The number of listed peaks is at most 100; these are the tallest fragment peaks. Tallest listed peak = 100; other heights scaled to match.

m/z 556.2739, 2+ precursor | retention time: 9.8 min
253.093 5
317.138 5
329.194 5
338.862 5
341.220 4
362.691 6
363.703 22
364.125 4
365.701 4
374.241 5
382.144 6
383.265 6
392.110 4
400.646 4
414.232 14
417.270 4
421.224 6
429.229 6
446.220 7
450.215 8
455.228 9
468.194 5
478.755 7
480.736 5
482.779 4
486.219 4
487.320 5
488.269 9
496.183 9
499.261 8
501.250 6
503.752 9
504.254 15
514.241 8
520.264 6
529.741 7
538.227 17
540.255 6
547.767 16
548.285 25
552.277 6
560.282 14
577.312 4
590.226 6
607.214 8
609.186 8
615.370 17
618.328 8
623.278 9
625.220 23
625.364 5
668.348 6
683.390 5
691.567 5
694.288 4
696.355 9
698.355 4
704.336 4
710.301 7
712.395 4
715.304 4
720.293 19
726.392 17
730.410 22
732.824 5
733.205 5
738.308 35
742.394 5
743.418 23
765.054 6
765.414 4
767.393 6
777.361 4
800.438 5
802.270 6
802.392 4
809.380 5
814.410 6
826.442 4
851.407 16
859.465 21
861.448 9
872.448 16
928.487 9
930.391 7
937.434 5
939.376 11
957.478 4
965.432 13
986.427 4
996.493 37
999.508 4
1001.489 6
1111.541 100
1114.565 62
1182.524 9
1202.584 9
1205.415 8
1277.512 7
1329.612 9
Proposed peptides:
- DHENELLNK | 99%
PTMs: none; Molecular formula: C46H74N14O18; Intensity explained: 34%; Cleavages seen: 7 of 8; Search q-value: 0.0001; Protein's organism: Homo sapiens; Neutral mass: 1110.533 Da
Annotated peaks:
1111.54: precursor
996.49: y8
738.31: b6
625.22: b5
730.41: y6
859.47: y7
720.29: b6-H2O
547.77: precursor-NH3++
965.43: b8
496.18: b4
607.21: b5-H2O
421.22: y7-H2O++
937.43: a8
253.09: b2
487.32: y4
374.24: y3
712.40: y6-H2O
486.22: ENEL internal
364.13: b3-H2O
341.22: LLN internal

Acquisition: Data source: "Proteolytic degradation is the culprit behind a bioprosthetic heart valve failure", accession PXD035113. Sample organism: Homo sapiens. Digestion enzyme: trypsin. Measured on maXis.